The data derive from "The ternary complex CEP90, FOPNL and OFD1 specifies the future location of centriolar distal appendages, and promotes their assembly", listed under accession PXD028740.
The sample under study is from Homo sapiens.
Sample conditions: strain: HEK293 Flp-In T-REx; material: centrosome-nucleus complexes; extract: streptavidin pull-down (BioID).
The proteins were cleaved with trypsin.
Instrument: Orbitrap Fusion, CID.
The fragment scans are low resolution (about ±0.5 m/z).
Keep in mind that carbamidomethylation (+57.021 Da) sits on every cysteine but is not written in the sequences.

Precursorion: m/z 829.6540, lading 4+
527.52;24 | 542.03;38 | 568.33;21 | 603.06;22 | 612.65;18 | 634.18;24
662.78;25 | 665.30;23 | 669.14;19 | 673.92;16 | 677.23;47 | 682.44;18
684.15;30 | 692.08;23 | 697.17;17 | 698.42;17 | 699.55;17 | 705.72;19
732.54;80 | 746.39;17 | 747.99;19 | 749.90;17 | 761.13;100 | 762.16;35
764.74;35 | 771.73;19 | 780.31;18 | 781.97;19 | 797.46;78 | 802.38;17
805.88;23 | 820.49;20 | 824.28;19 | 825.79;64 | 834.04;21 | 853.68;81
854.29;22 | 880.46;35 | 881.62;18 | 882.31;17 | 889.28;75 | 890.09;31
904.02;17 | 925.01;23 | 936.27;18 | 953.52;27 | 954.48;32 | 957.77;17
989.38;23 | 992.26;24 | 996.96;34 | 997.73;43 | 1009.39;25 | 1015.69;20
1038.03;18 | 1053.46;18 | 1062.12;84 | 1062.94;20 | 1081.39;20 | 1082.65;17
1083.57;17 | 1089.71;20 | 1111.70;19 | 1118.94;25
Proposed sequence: MSNLVEHNGVLESEAGQPQALGSSGTCSSLKK, 90%
Elemental formula: C136H227N41O51S2
Mass error: -0.1 ppm
Matched intensity: 23%
Bonds covered: 8 of 31
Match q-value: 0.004
Taxon: Homo sapiens
Cleavage: one end was not made by the enzyme
Residues the ladder does not order: M1-V10, L11-E12, G16-Q17, P18-L21, G22-S24, G25-K32
Fragment ions: y15++ 761.13, b15++ 805.88, y17++ 853.68, y8 880.46, y8 isotope 881.62, y18++ 889.28, y19++ 953.52, y20++ 996.96, b10 1081.39, y11 1111.70